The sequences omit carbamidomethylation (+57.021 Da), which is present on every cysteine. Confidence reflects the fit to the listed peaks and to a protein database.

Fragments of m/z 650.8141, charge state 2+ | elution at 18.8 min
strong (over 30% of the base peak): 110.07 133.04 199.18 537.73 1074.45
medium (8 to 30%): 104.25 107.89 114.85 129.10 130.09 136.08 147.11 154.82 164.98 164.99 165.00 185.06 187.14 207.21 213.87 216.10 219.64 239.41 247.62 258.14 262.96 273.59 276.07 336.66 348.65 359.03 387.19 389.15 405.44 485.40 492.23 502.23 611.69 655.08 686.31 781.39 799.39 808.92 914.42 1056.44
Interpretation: LLCDIGHSEEK
Match confidence: firm, 99%
Next best: none close
Observed mass: 1299.614 Da; Residues whose order the peaks leave open: G6-H7, S8-E10
Ion assignments:
  110.07 Imm-H
  129.10 y1-18
  130.09 y1-17
  133.04 Imm-C(cam)
  147.11 y1
  199.18 a2
  258.14 y2-18
  276.07 internal CD
  387.19 y3-18
  389.15 internal LCD
  492.23 y4
  502.23 b4
  537.73 y9(2+)
  686.31 y6
  781.39 y7-18
  799.39 y7
  914.42 y8
  1056.44 y9-18
  1074.45 y9

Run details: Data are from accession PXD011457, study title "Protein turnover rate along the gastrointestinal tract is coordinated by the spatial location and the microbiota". Species of origin: Mus musculus. Recorded for this sample: fraction: SAX fraction pH 3. Digestion enzyme: trypsin. Fragmentation was done with HCD.